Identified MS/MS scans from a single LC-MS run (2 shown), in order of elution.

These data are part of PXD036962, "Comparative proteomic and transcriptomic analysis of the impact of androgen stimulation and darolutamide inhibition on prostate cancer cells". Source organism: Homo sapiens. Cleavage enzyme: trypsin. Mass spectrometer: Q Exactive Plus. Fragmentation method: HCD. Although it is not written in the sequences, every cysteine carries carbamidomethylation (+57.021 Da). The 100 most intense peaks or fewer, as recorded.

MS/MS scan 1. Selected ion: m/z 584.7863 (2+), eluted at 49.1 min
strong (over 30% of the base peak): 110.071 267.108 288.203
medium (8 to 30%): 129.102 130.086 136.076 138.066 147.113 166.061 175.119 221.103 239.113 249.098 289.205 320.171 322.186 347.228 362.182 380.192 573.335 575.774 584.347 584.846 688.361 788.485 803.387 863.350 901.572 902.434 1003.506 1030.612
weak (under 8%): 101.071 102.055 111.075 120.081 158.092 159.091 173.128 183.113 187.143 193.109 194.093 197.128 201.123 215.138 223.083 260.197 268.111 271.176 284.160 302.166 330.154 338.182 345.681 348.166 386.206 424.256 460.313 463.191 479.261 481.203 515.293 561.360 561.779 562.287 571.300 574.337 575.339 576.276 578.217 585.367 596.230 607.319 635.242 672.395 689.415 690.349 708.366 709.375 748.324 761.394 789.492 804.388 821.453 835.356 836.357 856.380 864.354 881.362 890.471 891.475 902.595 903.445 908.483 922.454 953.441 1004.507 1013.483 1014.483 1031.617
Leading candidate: (fo)-HTVDDGLDIR
Confidence: probable, 90%
Elemental formula: C48H77N15O19; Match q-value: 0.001
Fragment assignments:
175.119 y1
288.203 y2
573.335 y5
688.361 y6
803.387 y7
1003.506 y9
166.061 b1
267.108 b2
481.203 b4
596.230 b5
881.362 b8
158.092 y1-NH3
271.176 y2-NH3
386.206 y3-NH3
249.098 b2-H2O
348.166 b3-H2O
463.191 b4-H2O
578.217 b5-H2O
635.242 b6-H2O
748.324 b7-H2O
863.350 b8-H2O
138.066 a1
239.113 a2
338.182 a3
575.774 p-H2O^2
173.128 int. TV-CO
183.113 int. TV-H2O
201.123 int. TV
110.071 imm(H)
111.075 imm(H) M+1
268.111 b2 M+1
289.205 y2 M+1
574.337 y5 M+1
575.339 y5 M+2
576.276 p-H2O^2 M+1
804.388 y7 M+1
864.354 b8-H2O M+1
1004.507 y9 M+1

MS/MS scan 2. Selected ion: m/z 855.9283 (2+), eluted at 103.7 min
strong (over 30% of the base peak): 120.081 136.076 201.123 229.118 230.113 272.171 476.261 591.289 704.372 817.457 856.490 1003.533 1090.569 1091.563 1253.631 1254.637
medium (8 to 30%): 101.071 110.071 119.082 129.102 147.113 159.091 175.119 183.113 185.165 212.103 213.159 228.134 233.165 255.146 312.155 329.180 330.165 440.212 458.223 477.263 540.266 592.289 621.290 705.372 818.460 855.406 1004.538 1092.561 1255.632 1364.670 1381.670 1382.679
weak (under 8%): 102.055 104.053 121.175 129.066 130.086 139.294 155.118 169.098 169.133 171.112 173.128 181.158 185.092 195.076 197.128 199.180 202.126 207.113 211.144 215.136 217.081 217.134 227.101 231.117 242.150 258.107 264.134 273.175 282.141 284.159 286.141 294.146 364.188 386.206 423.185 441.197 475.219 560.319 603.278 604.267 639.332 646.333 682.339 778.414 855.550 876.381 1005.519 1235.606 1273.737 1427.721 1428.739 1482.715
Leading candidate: N(deam)LTQYSWLLDGFPR
Confidence: confident, 98%
Elemental formula: C80H115N19O23; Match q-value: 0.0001
Fragment assignments:
175.119 y1
272.171 y2
476.261 y4
591.289 y5
704.372 y6
817.457 y7
1003.533 y8
1090.569 y9
1253.631 y10
229.118 b2
330.165 b3
458.223 b4
621.290 b5
1235.606 b10
255.146 y2-NH3
1364.670 y11-NH3
682.339 y11-H2O^2
312.155 b3-H2O
440.212 b4-H2O
441.197 b4-NH3
603.278 b5-H2O
604.267 b5-NH3
876.381 b7-H2O
201.123 a2
212.103 int. TQ-H2O
230.113 int. TQ
286.141 int. LDG
101.071 imm(Q)
120.081 imm(F)
136.076 imm(Y)
159.091 imm(W)
202.126 a2 M+1
231.117 int. TQ M+1
273.175 y2 M+1
477.263 y4 M+1
592.289 y5 M+1
705.372 y6 M+1
818.460 y7 M+1
1004.538 y8 M+1
1091.563 y9 M+1
1092.561 y9 M+2
1254.637 y10 M+1
1255.632 y10 M+2